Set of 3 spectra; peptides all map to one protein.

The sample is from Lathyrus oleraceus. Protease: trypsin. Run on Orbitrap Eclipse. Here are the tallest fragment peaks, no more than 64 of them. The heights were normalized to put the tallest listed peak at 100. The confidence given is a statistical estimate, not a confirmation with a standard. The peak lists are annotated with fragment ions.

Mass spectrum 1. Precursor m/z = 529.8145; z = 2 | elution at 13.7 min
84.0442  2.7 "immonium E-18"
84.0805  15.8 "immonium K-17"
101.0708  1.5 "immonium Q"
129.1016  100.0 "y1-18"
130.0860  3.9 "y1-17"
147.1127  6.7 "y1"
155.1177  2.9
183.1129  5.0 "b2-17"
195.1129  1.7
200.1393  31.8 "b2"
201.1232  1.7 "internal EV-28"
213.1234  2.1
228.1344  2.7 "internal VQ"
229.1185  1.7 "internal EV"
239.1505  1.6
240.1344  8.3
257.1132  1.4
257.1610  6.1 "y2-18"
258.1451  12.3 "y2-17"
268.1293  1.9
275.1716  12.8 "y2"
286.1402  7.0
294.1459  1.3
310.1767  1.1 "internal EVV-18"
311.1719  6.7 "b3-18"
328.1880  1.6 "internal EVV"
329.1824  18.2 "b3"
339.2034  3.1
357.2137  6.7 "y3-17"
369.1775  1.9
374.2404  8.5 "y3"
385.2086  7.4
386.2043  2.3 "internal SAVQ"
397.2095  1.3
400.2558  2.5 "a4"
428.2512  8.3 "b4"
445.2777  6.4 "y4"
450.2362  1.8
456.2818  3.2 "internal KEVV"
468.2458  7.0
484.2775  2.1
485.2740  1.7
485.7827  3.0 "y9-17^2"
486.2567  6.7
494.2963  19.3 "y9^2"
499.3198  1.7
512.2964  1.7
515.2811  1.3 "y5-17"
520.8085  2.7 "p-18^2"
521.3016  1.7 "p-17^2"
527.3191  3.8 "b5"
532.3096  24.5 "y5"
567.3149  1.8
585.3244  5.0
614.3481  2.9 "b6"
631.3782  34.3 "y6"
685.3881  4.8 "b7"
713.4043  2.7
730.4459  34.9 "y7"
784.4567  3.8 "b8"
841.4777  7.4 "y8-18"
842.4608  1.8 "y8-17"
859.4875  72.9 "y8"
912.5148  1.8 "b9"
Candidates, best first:
#1 AKEVVSAVQK (confident)

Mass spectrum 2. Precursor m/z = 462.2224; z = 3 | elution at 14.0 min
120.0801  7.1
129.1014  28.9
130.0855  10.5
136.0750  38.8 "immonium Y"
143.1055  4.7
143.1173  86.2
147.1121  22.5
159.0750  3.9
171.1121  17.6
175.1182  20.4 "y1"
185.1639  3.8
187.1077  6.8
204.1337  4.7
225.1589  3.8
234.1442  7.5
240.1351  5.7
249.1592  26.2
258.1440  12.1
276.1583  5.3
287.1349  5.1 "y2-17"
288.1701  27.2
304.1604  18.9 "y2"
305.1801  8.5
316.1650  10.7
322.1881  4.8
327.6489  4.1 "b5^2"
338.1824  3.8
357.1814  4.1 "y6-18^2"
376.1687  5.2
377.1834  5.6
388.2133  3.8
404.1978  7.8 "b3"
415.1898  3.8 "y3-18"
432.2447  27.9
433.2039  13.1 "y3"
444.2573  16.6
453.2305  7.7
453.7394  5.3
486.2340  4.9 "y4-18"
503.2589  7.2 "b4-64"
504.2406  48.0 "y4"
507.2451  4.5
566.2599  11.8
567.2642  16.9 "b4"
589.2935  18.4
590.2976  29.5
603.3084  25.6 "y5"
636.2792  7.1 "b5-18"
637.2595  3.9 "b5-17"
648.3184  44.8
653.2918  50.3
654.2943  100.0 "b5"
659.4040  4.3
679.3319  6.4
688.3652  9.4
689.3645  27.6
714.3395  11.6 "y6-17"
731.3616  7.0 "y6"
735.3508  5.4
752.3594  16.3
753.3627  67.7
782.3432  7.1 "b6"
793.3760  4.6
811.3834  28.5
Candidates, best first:
#1 M[Oxidation]KQYSQVAEER (confident)
Probably co-isolated: GLVSNM[Oxidation]TGK (2+, m/z 461.74): y1 147.1121, b2 171.1121, y2 204.1337, y3 305.1801, y5 566.2599, y6 653.2918, y7 752.3594

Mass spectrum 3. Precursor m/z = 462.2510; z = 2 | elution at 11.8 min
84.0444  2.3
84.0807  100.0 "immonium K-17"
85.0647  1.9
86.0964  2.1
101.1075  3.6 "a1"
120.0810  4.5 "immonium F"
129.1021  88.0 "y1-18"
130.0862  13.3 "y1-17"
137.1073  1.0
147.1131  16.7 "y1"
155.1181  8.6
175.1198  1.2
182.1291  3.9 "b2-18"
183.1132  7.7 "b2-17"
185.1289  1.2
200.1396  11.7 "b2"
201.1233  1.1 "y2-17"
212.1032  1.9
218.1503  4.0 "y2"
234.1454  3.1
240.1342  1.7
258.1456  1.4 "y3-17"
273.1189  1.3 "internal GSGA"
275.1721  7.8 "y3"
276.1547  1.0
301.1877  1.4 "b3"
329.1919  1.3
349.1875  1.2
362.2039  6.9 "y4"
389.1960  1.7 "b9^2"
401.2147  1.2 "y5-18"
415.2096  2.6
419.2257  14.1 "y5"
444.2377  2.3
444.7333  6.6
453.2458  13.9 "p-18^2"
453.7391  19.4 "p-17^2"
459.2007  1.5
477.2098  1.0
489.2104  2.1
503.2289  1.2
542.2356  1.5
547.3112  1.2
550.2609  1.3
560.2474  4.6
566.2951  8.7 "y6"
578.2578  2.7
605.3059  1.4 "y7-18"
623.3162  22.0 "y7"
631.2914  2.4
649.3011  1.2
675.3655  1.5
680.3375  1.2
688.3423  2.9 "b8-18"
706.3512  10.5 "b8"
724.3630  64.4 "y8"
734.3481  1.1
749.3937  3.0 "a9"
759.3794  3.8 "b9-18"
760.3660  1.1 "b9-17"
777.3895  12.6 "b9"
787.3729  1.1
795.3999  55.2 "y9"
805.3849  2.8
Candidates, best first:
#1 KATGFGSGAK (confident)

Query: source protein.
Small ribosomal subunit protein uS5c (KIW84_072995, A0A9D4ZVY5, Pisum sativum).

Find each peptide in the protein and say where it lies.
KATGFGSGAK (140-149), AKEVVSAVQK (200-209), MKQYSQVAEER (295-305).

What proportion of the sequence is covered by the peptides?
31 of its 314 residues (10%).